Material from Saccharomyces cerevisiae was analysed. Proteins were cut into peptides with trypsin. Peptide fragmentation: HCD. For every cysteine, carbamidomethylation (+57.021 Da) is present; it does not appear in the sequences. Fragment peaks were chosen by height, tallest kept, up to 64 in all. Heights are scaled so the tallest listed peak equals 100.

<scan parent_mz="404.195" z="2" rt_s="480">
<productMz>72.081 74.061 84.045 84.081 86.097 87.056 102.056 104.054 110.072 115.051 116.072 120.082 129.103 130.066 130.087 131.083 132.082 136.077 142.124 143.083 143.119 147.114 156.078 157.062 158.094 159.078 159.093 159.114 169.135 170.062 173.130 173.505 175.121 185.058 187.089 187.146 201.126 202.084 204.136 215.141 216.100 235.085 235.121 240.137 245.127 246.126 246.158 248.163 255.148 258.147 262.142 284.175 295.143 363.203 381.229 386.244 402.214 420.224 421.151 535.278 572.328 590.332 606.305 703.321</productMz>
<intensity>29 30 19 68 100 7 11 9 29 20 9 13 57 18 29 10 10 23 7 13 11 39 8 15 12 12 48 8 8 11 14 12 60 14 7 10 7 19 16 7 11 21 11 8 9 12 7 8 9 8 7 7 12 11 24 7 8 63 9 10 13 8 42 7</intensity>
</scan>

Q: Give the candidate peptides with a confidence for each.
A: SNWGTSR (probable, 95%)

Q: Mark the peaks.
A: 175.121 y1, 363.203 y3, 420.224 y4, 606.305 y5, 202.084 b2, 158.094 y1-NH3, 245.127 y2-NH3, 402.214 y4-H2O, 295.143 y5-NH3++, 703.321 y6-NH3, 185.058 b2-NH3, 74.061 immonium T, 87.056 immonium N, 159.093 immonium W

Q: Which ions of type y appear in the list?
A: y1, y3, y4 and y5.

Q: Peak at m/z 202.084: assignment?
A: The ion b2 accounts for m/z 202.084: the first 2 residues (SN), charge 1+.

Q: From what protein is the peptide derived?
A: Pyridoxamine 5'-phosphate oxidase (PDX3, P38075), residues 89 to 95.